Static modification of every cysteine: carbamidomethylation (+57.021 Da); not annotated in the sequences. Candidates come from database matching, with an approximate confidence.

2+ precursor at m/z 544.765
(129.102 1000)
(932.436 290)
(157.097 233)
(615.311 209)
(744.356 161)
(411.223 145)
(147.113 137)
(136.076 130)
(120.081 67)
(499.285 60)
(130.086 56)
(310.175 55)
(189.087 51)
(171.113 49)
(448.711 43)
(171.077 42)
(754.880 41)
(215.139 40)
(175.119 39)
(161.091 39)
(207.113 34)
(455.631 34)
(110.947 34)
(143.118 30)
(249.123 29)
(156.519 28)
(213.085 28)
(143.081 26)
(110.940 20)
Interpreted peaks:
ion	m/z
y1 +K	147.11
y2 +Y	310.18
y3 +T	411.22
y5 +GF	615.31
y6 +E	744.36
y8 +ST	932.44
b2 +GV	157.10
y1-NH3	130.09
a2	129.10
int ST-CO	161.09
int ST-H2O	171.08
int ST	189.09
int FT	249.12
immonium F	120.08
immonium Y	136.08
Top hit: GVSTEGFTYK (prob. 0.99)
Calculated mass: 1087.5186 Da
Intensity explained: 84%
Bonds covered: 6 of 9
Source protein: Cytohesin-interacting protein (CYTIP, O60759)
Residues: 136-145
Precursor neutral mass: 1087.515 Da
Order not fixed by the main ion series: G1-V2, S3-T4, G6-F7

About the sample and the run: The sample derives from Homo sapiens. Fragmentation type: HCD.